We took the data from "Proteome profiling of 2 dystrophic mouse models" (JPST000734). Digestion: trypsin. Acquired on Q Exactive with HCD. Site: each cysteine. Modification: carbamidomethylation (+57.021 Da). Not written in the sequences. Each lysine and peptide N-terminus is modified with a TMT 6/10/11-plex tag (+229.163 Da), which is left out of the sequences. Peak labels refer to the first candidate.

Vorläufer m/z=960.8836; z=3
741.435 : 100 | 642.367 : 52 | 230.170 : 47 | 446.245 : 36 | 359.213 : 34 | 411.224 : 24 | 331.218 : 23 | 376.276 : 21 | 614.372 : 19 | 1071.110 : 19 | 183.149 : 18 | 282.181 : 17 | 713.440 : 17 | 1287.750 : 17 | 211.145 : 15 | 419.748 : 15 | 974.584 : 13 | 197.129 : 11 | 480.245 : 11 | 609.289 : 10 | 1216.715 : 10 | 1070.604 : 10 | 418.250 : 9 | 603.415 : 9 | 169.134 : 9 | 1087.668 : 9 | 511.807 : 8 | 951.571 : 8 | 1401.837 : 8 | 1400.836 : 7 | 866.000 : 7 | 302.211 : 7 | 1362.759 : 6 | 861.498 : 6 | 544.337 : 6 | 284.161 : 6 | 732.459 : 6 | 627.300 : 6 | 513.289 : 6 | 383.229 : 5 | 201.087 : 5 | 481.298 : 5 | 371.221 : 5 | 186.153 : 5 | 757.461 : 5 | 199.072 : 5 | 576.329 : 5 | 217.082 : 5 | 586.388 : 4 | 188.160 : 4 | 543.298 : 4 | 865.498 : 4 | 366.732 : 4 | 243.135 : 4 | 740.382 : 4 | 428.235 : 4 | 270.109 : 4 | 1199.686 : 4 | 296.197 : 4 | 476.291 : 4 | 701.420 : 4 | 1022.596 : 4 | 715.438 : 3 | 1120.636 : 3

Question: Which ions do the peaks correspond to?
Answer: 741.44 (b_5), 642.37 (b_4), 230.17 (intact tag), 446.25 (b_2), 359.21 (b_1), 411.22 (internal PLAE), 331.22 (a_1), 376.28 (y_1), 614.37 (a_4), 1071.11 (y_17++ iso1), 183.15 (internal PL-CO), 282.18 (internal PLA), 713.44 (a_5), 1287.75 (y_9), 211.15 (internal PL), 974.58 (y_6), 197.13 (internal PV), 1216.72 (y_8), 1070.60 (y_17++), 418.25 (a_2), 603.42 (y_3), 169.13 (internal PV-CO), 1087.67 (y_7), 951.57 (b_7), 1401.84 (y_10 iso1), 1400.84 (y_10), 866.00 (y_13++ iso1), 302.21 (y_3++), 861.50 (y_5), 544.34 (y_7++), 284.16 (internal SPV), 732.46 (y_4), 627.30 (internal PLAESE), 383.23 (internal SPVV), 201.09 (internal AE), 757.46 (y_11++), 199.07 (internal ES-H2O), 217.08 (internal ES), 586.39 (y_3-NH3), 543.30 (b_3), 865.50 (y_13++), 366.73 (y_4++), 243.14 (internal EL), 428.24 (b_2-H2O), 1199.69 (y_8-NH3), 296.20 (internal PVV)

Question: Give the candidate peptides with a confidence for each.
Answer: ESPVVPLAESELLAEILEEARK
P(correct): 99%
Close rivals: none close

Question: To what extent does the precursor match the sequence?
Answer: That is an error of +1.0 ppm, since the calculated m/z is 960.8827.

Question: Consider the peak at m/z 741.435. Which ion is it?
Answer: The peak at m/z 741.435 is b_5: the first 5 residues (ESPVV), charge 1+.

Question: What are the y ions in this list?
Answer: y1, y3, y4, y5, y6, y7, y8, y9, y10, y11, y13 and y17.

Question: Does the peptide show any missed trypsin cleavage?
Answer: 1 left uncut: after R21.